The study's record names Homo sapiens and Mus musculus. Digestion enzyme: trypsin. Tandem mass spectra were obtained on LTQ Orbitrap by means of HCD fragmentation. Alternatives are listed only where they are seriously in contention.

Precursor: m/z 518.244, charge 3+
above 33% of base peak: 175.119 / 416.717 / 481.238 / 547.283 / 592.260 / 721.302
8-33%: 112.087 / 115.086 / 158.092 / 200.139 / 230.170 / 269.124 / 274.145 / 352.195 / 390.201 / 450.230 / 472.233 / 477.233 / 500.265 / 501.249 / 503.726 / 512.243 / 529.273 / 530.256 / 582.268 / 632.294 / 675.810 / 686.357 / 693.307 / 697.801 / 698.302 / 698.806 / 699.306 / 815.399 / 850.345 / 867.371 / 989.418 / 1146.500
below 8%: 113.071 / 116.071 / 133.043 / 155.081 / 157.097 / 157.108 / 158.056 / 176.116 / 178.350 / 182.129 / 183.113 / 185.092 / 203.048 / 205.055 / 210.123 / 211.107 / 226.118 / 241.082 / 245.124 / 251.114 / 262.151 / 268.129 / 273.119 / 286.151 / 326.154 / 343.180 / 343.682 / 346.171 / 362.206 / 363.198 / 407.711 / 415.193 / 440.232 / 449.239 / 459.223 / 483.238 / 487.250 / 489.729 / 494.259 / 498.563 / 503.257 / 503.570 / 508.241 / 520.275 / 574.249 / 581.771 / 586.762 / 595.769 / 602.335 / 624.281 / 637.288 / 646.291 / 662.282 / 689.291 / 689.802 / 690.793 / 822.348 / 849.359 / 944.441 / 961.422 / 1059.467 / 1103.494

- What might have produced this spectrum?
  [TMT6plex]-C[Carbamidomethyl]SDEERPSTSR, confident, 99%

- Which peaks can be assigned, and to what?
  {"y1": 175.12, "y2": 262.15, "y3": 363.20, "y4": 450.23, "y5": 547.28, "y5(2+)": 274.15, "y6(2+)": 352.20, "y7(2+)": 416.72, "y8(2+)": 481.24, "y10(2+)": 582.27, "b1": 390.20, "b2": 477.23, "b3": 592.26, "b4": 721.30, "b5": 850.35, "b6(2+)": 503.73, "b7": 1103.49, "b8(2+)": 595.77, "b9(2+)": 646.29, "b10(2+)": 689.80, "y1-18": 157.11, "y1-17": 158.09, "y2-17": 245.12, "y3-17": 346.17, "y5-18": 529.27, "y5-17": 530.26, "y6-17": 686.36, "y6-17(2+)": 343.68, "y7-17": 815.40, "y7-18(2+)": 407.71, "y8-17": 944.44, "y8-18(2+)": 472.23, "y9-17": 1059.47, "y10-17": 1146.50, "b2-18": 459.22, "b3-18": 574.25, "b6-17": 989.42, "b8-18(2+)": 586.76, "b9-18(2+)": 637.29, "a1": 362.21, "a2": 449.24, "a4": 693.31, "a5": 822.35, "precursor-18(3+)": 512.24, "internal PS-28": 157.10, "internal PS": 185.09, "internal ER": 286.15, "internal EER": 415.19, "immonium R-17": 112.09, "immonium C(cam)": 133.04, "tag ion": 230.17}

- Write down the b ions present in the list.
  b1, b2, b3, b4, b5, b6, b7, b8, b9 and b10.

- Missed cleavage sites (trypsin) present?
  No missed sites.

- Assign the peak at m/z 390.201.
  Ion b1 is the peak at m/z 390.201: the first residue (C), charge 1+.